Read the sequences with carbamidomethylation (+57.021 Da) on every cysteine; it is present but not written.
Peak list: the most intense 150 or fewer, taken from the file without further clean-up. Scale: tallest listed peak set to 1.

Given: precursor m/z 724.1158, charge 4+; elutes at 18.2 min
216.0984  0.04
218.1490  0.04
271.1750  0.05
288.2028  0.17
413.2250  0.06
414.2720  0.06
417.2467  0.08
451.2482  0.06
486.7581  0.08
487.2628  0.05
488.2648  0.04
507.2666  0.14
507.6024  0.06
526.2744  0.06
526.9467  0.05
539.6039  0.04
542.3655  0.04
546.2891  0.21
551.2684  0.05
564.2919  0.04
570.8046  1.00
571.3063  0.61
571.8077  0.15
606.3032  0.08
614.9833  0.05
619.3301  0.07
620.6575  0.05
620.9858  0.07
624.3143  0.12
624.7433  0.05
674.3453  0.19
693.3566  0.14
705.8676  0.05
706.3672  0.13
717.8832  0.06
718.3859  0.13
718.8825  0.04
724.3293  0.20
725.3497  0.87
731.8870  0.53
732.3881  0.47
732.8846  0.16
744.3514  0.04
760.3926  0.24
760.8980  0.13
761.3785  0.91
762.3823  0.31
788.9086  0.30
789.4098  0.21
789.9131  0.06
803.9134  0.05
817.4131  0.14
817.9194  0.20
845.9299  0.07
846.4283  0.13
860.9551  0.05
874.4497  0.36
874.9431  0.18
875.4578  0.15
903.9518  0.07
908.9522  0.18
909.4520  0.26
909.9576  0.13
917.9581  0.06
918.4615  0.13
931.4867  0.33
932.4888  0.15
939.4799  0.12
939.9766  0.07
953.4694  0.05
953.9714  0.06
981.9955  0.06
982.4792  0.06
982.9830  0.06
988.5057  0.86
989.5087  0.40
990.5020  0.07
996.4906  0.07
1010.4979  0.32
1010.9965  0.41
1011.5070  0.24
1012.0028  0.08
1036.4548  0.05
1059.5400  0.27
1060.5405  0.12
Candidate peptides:
#1 RHGEAPAPRPAPPQGGGGGSAGGLSQEELR (99%)
PTMs: none
Elemental formula: C120H193N43O41
Monoisotopic mass: 2892.4339 Da
Protein: Translation initiation factor IF-2 (infB, Q9AC25)
Location: 68-97
Protein's organism: Caulobacter vibrioides
Precursor neutral mass: 2892.434 Da
Peak identities: y2 (288.2028), y3 (417.2467), y4 (546.2891), y5 (674.3453), y6 (761.3785), y8 (931.4867), y9 (988.5057), y10 (1059.5400), y22(3+) (693.3566), b5 (551.2684), b9(2+) (486.7581), b11(2+) (570.8046), b12(2+) (619.3301), b12(3+) (413.2250), b14(2+) (731.8870), b15(2+) (760.3926), b15(3+) (507.2666), b16(2+) (788.9086), b16(3+) (526.2744), b17(2+) (817.4131), b18(2+) (845.9299), b18(3+) (564.2919), b20(2+) (917.9581), b21(2+) (953.4694), b22(2+) (981.9955), b23(2+) (1010.4979), y2-17 (271.1750), y6-17 (744.3514), y20-18(2+) (903.9518), b20-18(2+) (908.9522), b20-17(2+) (909.4520), int. SQ (216.0984), b9(2+) 13C (487.2628), b15(3+) 13C (507.6024), b11(2+) 13C (571.3063), b11(2+) 13C2 (571.8077), b14(2+) 13C (732.3881), b14(2+) 13C2 (732.8846), b15(2+) 13C (760.8980), y6 13C (762.3823), b16(2+) 13C (789.4098), b16(2+) 13C2 (789.9131), b17(2+) 13C (817.9194), b18(2+) 13C (846.4283), b20-17(2+) 13C (909.9576), b20(2+) 13C (918.4615), y8 13C (932.4888), b21(2+) 13C (953.9714), y9 13C (989.5087), b23(2+) 13C (1010.9965), b23(2+) 13C2 (1011.5070), b23(2+) 13C3 (1012.0028), y10 13C (1060.5405)

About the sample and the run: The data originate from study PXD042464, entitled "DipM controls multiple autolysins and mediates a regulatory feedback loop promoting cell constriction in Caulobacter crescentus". Organism(s): Caulobacter vibrioides. The sample: strain: NA1000 derivative; material: cells; extract: anti-FLAG co-immunoprecipitation after formaldehyde crosslinking. The digestion used trypsin. Instrument: Q Exactive Plus (fragmentation by HCD).